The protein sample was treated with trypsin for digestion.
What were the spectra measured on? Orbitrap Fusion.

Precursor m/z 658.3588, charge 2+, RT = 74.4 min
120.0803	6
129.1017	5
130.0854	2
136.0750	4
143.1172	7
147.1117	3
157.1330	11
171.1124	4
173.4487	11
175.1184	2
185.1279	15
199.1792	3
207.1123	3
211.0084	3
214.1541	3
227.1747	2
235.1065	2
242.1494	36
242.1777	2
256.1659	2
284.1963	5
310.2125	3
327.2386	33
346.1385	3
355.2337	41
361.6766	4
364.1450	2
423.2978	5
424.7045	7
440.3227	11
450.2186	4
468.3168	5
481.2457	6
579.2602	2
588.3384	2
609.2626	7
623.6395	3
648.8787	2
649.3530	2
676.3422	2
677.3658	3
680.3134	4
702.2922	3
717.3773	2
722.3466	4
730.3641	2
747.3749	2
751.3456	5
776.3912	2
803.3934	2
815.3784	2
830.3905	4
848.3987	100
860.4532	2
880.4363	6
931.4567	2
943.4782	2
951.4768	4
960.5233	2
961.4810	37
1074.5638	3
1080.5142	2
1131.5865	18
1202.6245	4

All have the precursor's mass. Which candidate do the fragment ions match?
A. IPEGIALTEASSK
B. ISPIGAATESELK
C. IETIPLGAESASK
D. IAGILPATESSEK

D: IAGILPATESSEK. Matched b and y ions per candidate: 2 for A, 2 for B, 2 for C and 16 for D.

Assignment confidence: 0.99
Peak labels:
  129.1017 y1-H2O
  130.0854 y1-NH3
  143.1172 internal GI-CO
  147.1117 y1
  157.1330 a2
  171.1124 internal GI
  185.1279 b2
  199.1792 internal IL-CO
  214.1541 a3
  227.1747 internal IL
  242.1494 b3
  284.1963 internal GIL
  327.2386 a4
  355.2337 b4
  424.7045 y8²⁺
  440.3227 a5
  450.2186 y4
  468.3168 b5
  481.2457 y9²⁺
  579.2602 y5
  649.3530 parent-H2O²⁺
  680.3134 y6
  751.3456 y7
  830.3905 y8-H2O
  848.3987 y8
  943.4782 y9-H2O
  961.4810 y9
  1074.5638 y10
  1131.5865 y11
  1202.6245 y12
Apparently also in the isolation window: FSEAYEAEGLAK, 2+, precursor 657.81. Ions: b2 235.1065, y6 588.3384, y7 717.3773, y8 880.4363, y9 951.4768, y10 1080.5142